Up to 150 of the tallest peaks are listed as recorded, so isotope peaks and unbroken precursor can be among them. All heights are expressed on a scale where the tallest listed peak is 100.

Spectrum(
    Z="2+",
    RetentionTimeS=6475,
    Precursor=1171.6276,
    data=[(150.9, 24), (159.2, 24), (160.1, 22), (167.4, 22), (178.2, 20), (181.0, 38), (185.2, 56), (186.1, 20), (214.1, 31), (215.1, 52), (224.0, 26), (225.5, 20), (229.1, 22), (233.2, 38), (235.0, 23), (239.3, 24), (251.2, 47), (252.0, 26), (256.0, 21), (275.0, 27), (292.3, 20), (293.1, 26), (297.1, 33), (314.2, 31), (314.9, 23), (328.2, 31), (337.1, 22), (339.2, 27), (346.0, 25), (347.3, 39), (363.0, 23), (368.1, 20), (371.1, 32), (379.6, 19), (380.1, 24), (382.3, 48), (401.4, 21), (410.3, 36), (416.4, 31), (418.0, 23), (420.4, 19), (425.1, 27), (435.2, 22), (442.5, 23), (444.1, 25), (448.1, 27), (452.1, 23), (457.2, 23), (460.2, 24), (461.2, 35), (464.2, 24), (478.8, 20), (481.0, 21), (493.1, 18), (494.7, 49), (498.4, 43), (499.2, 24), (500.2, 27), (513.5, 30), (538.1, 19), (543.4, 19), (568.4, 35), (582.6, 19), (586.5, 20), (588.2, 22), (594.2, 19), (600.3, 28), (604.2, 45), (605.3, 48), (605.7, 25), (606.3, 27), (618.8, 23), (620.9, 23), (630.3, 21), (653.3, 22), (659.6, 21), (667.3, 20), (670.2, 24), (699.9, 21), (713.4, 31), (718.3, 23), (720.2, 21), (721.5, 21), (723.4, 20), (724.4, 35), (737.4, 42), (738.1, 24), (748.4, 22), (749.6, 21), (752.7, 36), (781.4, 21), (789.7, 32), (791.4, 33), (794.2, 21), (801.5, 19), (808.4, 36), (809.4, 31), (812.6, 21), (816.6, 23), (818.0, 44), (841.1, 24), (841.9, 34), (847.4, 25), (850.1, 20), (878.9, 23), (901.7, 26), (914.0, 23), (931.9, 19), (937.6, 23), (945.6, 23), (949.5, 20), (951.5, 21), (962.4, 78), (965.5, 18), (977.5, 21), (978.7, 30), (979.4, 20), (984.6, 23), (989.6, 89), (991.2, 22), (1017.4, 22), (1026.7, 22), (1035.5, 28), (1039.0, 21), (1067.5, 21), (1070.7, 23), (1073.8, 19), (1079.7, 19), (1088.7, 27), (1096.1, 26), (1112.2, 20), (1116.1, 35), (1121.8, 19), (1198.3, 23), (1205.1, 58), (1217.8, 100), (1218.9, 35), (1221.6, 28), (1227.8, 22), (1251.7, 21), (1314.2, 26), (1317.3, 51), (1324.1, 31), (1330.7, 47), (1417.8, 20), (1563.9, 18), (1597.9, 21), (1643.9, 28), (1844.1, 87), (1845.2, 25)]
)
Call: TLGGAVSLAELLEVGVLDEETAR, fairly high, 90%
Formula: C101H172N26O37; Theoretical neutral mass: 2341.2377 Da; Precursor mass error: +1.3 ppm; Intensity explained: 17%; Backbone bonds with an ion: 11 of 22; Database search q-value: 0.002
What each peak is:
y11	1217.8
y9	989.6
y17	1844.1
b2	215.1
y5	605.3
b5-H2O	382.3
y12	1330.7
y3	347.3
y11 13C	1218.9
b7-H2O	568.4
y15	1643.9
y10	1088.7
y17 13C	1845.2
y2-NH3	229.1
y6	720.2
b7	586.5

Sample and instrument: The peptides come from proteins digested with trypsin. Fragmentation mode: HCD. Expect fragment mass errors of up to 0.5 m/z.